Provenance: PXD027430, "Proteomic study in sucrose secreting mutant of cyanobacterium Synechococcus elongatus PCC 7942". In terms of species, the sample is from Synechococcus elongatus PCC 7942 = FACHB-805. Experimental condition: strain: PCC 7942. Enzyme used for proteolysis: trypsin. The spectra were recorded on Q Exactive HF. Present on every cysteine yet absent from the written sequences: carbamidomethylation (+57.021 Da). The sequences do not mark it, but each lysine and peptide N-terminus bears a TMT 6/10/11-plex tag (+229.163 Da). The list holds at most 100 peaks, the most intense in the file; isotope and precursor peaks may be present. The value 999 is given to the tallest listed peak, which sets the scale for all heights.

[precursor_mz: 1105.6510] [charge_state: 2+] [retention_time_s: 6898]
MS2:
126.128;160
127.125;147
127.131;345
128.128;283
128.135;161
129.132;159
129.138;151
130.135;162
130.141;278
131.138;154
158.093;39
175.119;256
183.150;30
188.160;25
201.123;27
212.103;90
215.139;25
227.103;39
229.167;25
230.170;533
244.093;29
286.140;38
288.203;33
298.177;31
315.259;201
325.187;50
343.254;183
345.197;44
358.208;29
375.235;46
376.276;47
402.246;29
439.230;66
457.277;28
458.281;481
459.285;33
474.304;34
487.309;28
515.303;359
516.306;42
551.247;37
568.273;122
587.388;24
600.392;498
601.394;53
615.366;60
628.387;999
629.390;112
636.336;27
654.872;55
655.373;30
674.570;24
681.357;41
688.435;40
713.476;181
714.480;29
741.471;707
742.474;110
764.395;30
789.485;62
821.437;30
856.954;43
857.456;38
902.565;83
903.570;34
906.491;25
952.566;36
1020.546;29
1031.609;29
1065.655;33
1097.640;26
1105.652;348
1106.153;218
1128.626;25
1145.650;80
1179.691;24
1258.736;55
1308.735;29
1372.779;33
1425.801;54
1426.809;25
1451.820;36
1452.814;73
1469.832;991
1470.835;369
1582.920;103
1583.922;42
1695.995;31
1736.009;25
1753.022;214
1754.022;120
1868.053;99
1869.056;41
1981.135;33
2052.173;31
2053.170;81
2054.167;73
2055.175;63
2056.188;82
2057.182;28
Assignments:
175.119  y1 +R
288.203  y2 +L
375.235  y3 +S
474.304  y4 +V
587.388  y5 +L
688.435  y6 +T
789.485  y7 +T
902.565  y8 +I
1031.609  y9 +E
1145.650  y10 +N
1258.736  y11 +L
1372.779  y12 +N
1469.832  y13 +P
1582.920  y14 +I
1695.995  y15 +L
1753.022  y16 +G
1868.053  y17 +D
343.254  b1 +I
458.281  b2 +D
515.303  b3 +G
628.387  b4 +L
741.471  b5 +I
952.566  b7 +PN
1065.655  b8 +L
1179.691  b9 +N
1308.735  b10 +E
158.093  y1-NH3
358.208  y3-NH3
457.277  y4-NH3
1128.626  y10-NH3
1451.820  y13-H2O
1452.814  y13-NH3
1736.009  y16-NH3
315.259  a1
487.309  a3
600.392  a4
713.476  a5
1105.652  prec^2
201.123  SL internal
212.103  PN internal
215.139  IT internal
244.093  NE internal
286.140  DGL internal
325.187  IPN internal
439.230  PNLN internal
568.273  PNLNE internal
681.357  PNLNEI internal
230.170  whole tag
126.128  reporter
127.125  reporter
127.131  reporter
128.128  reporter
128.135  reporter
129.132  reporter
129.138  reporter
130.135  reporter
130.141  reporter
131.138  reporter
459.285  b2+i
516.306  b3+i
601.394  a4+i
629.390  b4+i
714.480  a5+i
742.474  b5+i
903.570  y8+i
1106.153  prec^2+i
1470.835  y13+i
1583.922  y14+i
1754.022  y16+i
1869.056  y17+i
Best candidate: IDGLIPNLNEITTLVSLR, probability 0.99
Mods: only the fixed ones
Theoretical neutral mass: 2209.2885 Da
Matched intensity: 90%
Cleavages seen: 17 of 17
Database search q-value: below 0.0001
Observed mass: 2209.287 Da